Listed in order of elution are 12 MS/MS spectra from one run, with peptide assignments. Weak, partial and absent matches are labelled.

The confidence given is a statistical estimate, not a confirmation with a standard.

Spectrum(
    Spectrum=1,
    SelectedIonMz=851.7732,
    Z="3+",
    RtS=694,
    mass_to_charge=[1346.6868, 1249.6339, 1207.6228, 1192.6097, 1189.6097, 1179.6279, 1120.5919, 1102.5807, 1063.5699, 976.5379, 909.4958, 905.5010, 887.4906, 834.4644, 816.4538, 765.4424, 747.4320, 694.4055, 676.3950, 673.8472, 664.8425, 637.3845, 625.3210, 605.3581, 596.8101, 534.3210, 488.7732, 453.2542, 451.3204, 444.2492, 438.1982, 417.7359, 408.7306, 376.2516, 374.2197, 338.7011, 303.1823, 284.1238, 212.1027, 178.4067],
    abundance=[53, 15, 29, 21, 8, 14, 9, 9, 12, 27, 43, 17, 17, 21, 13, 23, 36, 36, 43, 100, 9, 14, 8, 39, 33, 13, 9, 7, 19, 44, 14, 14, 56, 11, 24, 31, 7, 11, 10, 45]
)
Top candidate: [TMTpro]-ASAAAASAASGSPGPGEGSAGGEK[TMTpro]
Certainty: confident, 99%
Modifications: a TMTpro tag on the N-terminus and a TMTpro tag on K24; Protein: Transcription intermediary factor 1-beta (TRIM28, Q13263); Residues: 8-31
Fragment annotation: 451.3204 (y1) | 637.3845 (y3) | 694.4055 (y4) | 765.4424 (y5) | 909.4958 (y7) | 1192.6097 (y10) | 596.8101 (y10++) | 1249.6339 (y11) | 625.3210 (y11++) | 1346.6868 (y12) | 673.8472 (y12++) | 376.2516 (b1) | 534.3210 (b3) | 605.3581 (b4) | 676.3950 (b5) | 747.4320 (b6) | 834.4644 (b7) | 905.5010 (b8) | 976.5379 (b9) | 1063.5699 (b10) | 1120.5919 (b11) | 1207.6228 (b12) | 338.7011 (y4-H2O++) | 374.2197 (y5-H2O++) | 417.7359 (y6-H2O++) | 664.8425 (y12-H2O++) | 816.4538 (b7-H2O) | 887.4906 (b8-H2O) | 1102.5807 (b11-H2O) | 1189.6097 (b12-H2O) | 1179.6279 (a12) | 212.1027 (internal-GPG) | 284.1238 (internal-PGE) | 438.1982 (internal-PGPGE)

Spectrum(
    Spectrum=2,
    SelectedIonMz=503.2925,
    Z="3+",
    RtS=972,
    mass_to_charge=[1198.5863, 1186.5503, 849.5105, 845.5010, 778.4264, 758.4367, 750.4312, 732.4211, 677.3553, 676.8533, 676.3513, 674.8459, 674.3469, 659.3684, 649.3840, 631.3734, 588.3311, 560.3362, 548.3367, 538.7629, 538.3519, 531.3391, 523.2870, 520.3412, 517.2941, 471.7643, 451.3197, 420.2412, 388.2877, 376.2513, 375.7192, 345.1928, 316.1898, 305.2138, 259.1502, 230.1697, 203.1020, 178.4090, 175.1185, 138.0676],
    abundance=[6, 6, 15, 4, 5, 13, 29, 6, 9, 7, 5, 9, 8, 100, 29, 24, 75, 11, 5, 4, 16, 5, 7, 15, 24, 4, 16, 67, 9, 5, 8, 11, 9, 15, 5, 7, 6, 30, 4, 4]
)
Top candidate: [TMTpro]-DPAAVTE[Dehydrated]SK[TMTpro]
Certainty: likely, 75%
Other contenders: [TMTpro]-DPAAVTES[Dehydrated]K[TMTpro] - unlikely, 15%; something unlisted - unlikely, 10%
Too few site-determining ions to place the modification firmly.
Protein: Signal peptide peptidase (HM13, Q8TCT9); Residues: 353-361
Fragment annotation for the leading candidate: 451.3197 (y1) | 538.3519 (y2) | 649.3840 (y3) | 750.4312 (y4) | 375.7192 (y4++) | 420.2412 (b1) | 517.2941 (b2) | 588.3311 (b3) | 659.3684 (b4) | 758.4367 (b5) | 520.3412 (y2-H2O) | 631.3734 (y3-H2O) | 316.1898 (y3-H2O++) | 732.4211 (y4-H2O) | 560.3362 (a3) | 305.2138 (tag ion)

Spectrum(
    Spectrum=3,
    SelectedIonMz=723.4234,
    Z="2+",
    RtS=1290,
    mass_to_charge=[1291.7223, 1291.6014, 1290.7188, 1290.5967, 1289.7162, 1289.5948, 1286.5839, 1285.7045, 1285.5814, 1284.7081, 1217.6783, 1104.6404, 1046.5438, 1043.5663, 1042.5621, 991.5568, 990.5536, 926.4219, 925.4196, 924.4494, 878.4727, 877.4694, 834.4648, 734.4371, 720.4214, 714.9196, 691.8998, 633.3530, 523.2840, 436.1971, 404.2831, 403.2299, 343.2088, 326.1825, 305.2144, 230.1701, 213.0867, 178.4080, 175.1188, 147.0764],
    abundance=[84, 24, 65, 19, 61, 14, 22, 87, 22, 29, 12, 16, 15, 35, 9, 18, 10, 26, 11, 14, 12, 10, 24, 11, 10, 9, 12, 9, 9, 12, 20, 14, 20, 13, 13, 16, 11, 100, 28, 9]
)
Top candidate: [TMTpro]-VSSQGNLIPAR
Certainty: probable, 85%
Other contenders: something unlisted - unlikely, 15%
Modifications: a TMTpro tag on the N-terminus; Protein: Disintegrin and metalloproteinase domain-containing protein 9 (ADAM9, Q13443); Residues: 797-807
Fragment annotation: 175.1188 (y1) | 343.2088 (y3) | 1042.5621 (y10) | 404.2831 (b1) | 877.4694 (b6) | 990.5536 (b7) | 326.1825 (y3-NH3) | 305.2144 (tag ion)

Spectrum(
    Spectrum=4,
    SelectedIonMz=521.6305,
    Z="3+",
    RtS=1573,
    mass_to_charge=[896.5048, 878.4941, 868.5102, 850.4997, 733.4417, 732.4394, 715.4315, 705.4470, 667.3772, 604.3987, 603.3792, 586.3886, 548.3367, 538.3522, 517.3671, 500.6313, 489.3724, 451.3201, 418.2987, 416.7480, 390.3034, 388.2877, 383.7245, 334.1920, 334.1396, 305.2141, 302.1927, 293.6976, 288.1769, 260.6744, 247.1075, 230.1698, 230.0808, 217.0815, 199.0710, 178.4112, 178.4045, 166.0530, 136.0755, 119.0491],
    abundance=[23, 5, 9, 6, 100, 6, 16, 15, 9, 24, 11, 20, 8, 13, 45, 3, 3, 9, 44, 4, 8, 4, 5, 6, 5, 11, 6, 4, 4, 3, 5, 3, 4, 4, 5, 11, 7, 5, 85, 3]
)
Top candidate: [TMTpro]-LVSEYM[Oxidation]S[Dehydrated]K[TMTpro]
Certainty: probable, 85%
Other contenders: something unlisted - unlikely, 15%
Modifications: a TMTpro tag on the N-terminus, oxidation on M6, dehydration on S7 and a TMTpro tag on K8; Protein: Alcohol dehydrogenase class-3 (ADH5, P11766); Residues: 331-338
Fragment annotation: 451.3201 (y1) | 260.6744 (y2++) | 667.3772 (y3) | 334.1920 (y3++) | 418.2987 (b1) | 517.3671 (b2) | 604.3987 (b3) | 733.4417 (b4) | 896.5048 (b5) | 603.3792 (y3-CH4SO) | 302.1927 (y3-CH4SO++) | 586.3886 (b3-H2O) | 715.4315 (b4-H2O) | 878.4941 (b5-H2O) | 390.3034 (a1) | 489.3724 (a2) | 705.4470 (a4) | 868.5102 (a5) | 199.0710 (internal-SE-H2O) | 217.0815 (internal-SE) | 136.0755 (immonium Y) | 305.2141 (tag ion)

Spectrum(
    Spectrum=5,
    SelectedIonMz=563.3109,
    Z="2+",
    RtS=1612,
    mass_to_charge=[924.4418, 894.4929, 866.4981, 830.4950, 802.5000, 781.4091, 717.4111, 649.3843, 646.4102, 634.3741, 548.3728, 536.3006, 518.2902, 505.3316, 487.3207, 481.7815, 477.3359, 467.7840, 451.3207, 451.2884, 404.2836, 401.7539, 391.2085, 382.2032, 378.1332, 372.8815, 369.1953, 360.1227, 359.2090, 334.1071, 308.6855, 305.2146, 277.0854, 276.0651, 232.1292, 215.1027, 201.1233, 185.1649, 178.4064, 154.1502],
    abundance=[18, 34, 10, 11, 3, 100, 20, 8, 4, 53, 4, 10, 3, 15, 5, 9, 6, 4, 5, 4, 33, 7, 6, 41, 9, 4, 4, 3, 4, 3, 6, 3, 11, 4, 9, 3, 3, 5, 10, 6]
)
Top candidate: [TMTpro]-VTEM[Oxidation]LVN
Certainty: confident, 98%
Modifications: a TMTpro tag on the N-terminus and oxidation on M4
Fragment annotation: 232.1292 (y2) | 404.2836 (b1) | 505.3316 (b2) | 634.3741 (b3) | 781.4091 (b4) | 894.4929 (b5) | 215.1027 (y2-NH3) | 487.3207 (b2-H2O) | 717.4111 (b4-CH4SO) | 830.4950 (b5-CH4SO) | 477.3359 (a2) | 866.4981 (a5) | 277.0854 (internal-EM[Oxidation]) | 360.1227 (internal-TEM[Oxidation]-H2O) | 378.1332 (internal-TEM[Oxidation]) | 305.2146 (tag ion)

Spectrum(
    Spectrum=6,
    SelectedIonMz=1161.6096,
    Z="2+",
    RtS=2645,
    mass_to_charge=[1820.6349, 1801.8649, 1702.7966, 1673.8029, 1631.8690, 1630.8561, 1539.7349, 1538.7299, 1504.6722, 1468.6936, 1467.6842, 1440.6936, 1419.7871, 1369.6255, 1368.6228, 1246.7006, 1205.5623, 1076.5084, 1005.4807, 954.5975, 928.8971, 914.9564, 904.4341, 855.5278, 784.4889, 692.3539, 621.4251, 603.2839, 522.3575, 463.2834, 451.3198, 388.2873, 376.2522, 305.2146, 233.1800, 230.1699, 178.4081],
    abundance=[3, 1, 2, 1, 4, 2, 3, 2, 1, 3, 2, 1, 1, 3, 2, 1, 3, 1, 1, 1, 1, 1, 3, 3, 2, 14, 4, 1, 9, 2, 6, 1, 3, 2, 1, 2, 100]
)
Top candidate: [TMTpro]-ASGGDPDTAEYVAYVAK[TMTpro]
Certainty: confident, 99%
Modifications: a TMTpro tag on the N-terminus and a TMTpro tag on K17; Protein: SHC-transforming protein 1 (SHC1, P29353); Residues: 263-279
Fragment annotation: 451.3198 (y1) | 522.3575 (y2) | 621.4251 (y3) | 784.4889 (y4) | 855.5278 (y5) | 954.5975 (y6) | 1246.7006 (y8) | 1630.8561 (y12) | 376.2522 (b1) | 463.2834 (b2) | 692.3539 (b5) | 904.4341 (b7) | 1005.4807 (b8) | 1076.5084 (b9) | 1205.5623 (b10) | 1368.6228 (b11) | 1467.6842 (b12) | 1538.7299 (b13) | 305.2146 (tag ion) | 1369.6255 (b11 13C) | 1468.6936 (b12 13C) | 1539.7349 (b13 13C)

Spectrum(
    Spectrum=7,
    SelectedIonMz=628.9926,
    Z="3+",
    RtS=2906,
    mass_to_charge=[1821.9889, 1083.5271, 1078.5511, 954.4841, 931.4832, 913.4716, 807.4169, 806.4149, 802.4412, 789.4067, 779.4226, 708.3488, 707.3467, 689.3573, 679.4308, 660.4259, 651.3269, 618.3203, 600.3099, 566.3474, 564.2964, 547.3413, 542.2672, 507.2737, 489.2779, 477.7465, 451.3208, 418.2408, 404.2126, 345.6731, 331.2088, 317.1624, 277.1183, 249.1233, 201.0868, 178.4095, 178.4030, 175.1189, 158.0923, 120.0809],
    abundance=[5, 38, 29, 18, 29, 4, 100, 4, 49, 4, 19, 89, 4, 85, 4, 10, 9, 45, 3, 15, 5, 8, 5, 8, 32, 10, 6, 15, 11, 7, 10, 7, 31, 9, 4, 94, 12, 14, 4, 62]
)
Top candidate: [TMTpro]-SDGSGVFEIAEASGVR
Certainty: confident, 99%
Modifications: a TMTpro tag on the N-terminus; Protein: Heat shock protein 75 kDa, mitochondrial (TRAP1, Q12931); Residues: 233-248
Fragment annotation: 175.1189 (y1) | 331.2088 (y3) | 418.2408 (y4) | 489.2779 (y5) | 618.3203 (y6) | 689.3573 (y7) | 802.4412 (y8) | 931.4832 (y9) | 1078.5511 (y10) | 507.2737 (b2) | 564.2964 (b3) | 651.3269 (b4) | 708.3488 (b5) | 807.4169 (b6) | 954.4841 (b7) | 1083.5271 (b8) | 158.0923 (y1-NH3) | 600.3099 (y6-H2O) | 913.4716 (y9-H2O) | 789.4067 (b6-H2O) | 779.4226 (a6) | 201.0868 (internal-AE) | 249.1233 (internal-FE-CO) | 277.1183 (internal-FE) | 120.0809 (immonium F)

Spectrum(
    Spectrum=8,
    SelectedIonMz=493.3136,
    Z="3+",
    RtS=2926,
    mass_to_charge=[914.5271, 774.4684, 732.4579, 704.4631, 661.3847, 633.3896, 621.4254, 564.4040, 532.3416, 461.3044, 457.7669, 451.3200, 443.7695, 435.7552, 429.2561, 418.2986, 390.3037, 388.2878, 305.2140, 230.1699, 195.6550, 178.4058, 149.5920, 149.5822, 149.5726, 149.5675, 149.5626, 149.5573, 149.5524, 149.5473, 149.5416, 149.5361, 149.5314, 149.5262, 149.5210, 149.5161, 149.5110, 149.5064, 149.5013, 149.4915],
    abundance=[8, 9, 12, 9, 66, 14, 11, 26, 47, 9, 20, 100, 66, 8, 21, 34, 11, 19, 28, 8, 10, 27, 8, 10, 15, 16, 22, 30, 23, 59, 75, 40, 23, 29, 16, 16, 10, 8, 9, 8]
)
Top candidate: [TMTpro]-INELT[Dehydrated]GIK[TMTpro]
Certainty: probable, 90%
Modifications: a TMTpro tag on the N-terminus, dehydration on T5 and a TMTpro tag on K8; Protein: 26S proteasome regulatory subunit 7 (PSMC2, P35998); Residues: 59-66
Fragment annotation: 451.3200 (y1) | 564.4040 (y2) | 621.4254 (y3) | 704.4631 (y4) | 418.2986 (b1) | 532.3416 (b2) | 661.3847 (b3) | 774.4684 (b4) | 914.5271 (b6) | 390.3037 (a1) | 633.3896 (a3) | 305.2140 (tag ion)

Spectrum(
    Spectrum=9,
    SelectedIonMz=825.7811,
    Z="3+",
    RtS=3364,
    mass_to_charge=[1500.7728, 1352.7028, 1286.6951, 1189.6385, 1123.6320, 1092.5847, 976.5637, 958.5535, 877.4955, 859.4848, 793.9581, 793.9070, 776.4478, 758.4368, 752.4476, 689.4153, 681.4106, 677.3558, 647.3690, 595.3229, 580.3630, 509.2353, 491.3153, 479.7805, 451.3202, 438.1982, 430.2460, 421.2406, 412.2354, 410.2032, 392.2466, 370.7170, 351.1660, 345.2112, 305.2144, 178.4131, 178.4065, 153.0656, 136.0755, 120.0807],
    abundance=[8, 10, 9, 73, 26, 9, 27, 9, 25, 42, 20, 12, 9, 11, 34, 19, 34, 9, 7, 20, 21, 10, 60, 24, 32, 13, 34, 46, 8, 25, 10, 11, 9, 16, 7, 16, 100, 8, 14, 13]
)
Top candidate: [TMTpro]-SVPTSTVFYPSD[Dehydrated]GVATEK[TMTpro]
Certainty: possible, 50%
Other contenders: [TMTpro]-SVPTSTVFYPS[Dehydrated]DGVATEK[TMTpro] - possible, 40%; something unlisted - unlikely, 10%
Too few site-determining ions to place the modification firmly.
Protein: Transketolase (TKT, P29401); Residues: 439-456
Fragment annotation for the leading candidate: 451.3202 (y1) | 580.3630 (y2) | 681.4106 (y3) | 752.4476 (y4) | 1092.5847 (y8) | 1189.6385 (y9) | 595.3229 (y9++) | 1352.7028 (y10) | 392.2466 (b1) | 491.3153 (b2) | 689.4153 (b4) | 776.4478 (b5) | 877.4955 (b6) | 976.5637 (b7) | 1123.6320 (b8) | 1286.6951 (b9) | 758.4368 (b5-H2O) | 859.4848 (b6-H2O) | 958.5535 (b7-H2O) | 438.1982 (internal-PSD[Dehydrated]GV) | 509.2353 (internal-PSD[Dehydrated]GVA) | 120.0807 (immonium F) | 136.0755 (immonium Y) | 305.2144 (tag ion)

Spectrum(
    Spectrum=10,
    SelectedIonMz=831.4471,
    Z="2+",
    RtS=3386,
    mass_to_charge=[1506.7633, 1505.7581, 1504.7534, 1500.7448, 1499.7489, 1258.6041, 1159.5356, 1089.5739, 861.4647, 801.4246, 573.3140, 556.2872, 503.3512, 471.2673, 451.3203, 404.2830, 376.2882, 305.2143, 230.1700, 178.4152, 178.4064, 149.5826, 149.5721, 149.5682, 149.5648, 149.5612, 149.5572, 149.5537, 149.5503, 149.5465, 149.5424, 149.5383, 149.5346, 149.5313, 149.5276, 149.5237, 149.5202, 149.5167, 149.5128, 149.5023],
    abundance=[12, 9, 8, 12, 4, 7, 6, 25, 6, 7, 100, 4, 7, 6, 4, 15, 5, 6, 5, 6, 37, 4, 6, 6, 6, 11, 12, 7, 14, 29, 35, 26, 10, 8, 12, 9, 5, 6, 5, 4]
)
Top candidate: [TMTpro]-VVGGEDLDPFGPR
Certainty: possible, 60%
Other contenders: something unlisted - possible, 40%
Fragment annotation: 573.3140 (y5) | 801.4246 (y7) | 1159.5356 (y11) | 1258.6041 (y12) | 404.2830 (b1) | 503.3512 (b2) | 861.4647 (b6) | 1089.5739 (b8) | 556.2872 (y5-NH3) | 376.2882 (a1) | 305.2143 (tag ion)

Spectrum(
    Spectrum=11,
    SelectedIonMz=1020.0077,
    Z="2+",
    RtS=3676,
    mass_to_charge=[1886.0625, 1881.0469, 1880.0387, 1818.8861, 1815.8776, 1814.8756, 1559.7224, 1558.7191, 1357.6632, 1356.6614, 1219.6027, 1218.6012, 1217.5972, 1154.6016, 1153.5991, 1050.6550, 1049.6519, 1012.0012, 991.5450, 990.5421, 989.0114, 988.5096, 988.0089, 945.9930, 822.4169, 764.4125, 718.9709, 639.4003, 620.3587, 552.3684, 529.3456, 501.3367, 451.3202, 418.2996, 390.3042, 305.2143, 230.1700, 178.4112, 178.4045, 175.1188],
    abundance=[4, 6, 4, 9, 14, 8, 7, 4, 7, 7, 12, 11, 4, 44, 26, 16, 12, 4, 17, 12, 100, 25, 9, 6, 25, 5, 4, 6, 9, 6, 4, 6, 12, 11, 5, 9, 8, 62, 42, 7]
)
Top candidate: [TMTpro]-LSDSDPEM[Oxidation]WELLQR
Certainty: likely, 65%
Other contenders: something unlisted - unlikely, 35%
Fragment annotation: 175.1188 (y1) | 529.3456 (y4) | 1217.5972 (y9) | 418.2996 (b1) | 620.3587 (b3) | 822.4169 (b5) | 1153.5991 (y9-CH4SO) | 390.3042 (a1) | 988.0089 (precursor-CH4SO++) | 305.2143 (tag ion)

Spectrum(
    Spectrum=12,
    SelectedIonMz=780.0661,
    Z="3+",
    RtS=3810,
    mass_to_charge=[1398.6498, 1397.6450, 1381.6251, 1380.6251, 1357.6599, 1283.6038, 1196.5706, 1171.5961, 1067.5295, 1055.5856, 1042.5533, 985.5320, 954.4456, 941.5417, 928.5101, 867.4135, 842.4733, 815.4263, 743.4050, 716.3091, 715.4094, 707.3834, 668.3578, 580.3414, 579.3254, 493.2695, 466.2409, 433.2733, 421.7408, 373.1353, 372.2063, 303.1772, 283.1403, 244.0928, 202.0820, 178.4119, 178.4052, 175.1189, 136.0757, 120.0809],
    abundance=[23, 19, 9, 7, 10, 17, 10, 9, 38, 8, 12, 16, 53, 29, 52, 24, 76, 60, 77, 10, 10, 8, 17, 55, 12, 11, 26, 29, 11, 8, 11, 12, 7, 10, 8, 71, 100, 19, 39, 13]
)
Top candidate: [TMTpro]-QFYVVNSELSC[Carbamidomethyl]QLYQR
Certainty: confident, 99%
Modifications: a TMTpro tag on the N-terminus and carbamidomethylation on C11; Protein: Thymidylate synthase (TYMS, P04818); Residues: 200-215
Fragment annotation: 175.1189 (y1) | 303.1772 (y2) | 466.2409 (y3) | 579.3254 (y4) | 707.3834 (y5) | 867.4135 (y6) | 954.4456 (y7) | 1067.5295 (y8) | 1196.5706 (y9) | 1283.6038 (y10) | 1397.6450 (y11) | 433.2733 (b1) | 580.3414 (b2) | 743.4050 (b3) | 842.4733 (b4) | 941.5417 (b5) | 1055.5856 (b6) | 1380.6251 (y11-NH3) | 715.4094 (a3) | 202.0820 (internal-NS) | 120.0809 (immonium F) | 136.0757 (immonium Y) | 1381.6251 (y11-NH3 13C) | 1398.6498 (y11 13C)

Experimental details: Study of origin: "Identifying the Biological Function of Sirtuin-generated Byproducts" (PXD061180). This sample is of Homo sapiens origin. Sample details: strain: HCT116; material: cell lysate; extract: soluble fraction after 48-58 °C heat gradient; multiplexed treatments: water control, O-acetyl-ADP-ribose, ADP-ribose, nicotinamide, NAD, AMP (1 mM each). Protease: trypsin. Tandem mass spectra were obtained on Orbitrap Fusion Lumos by means of HCD fragmentation.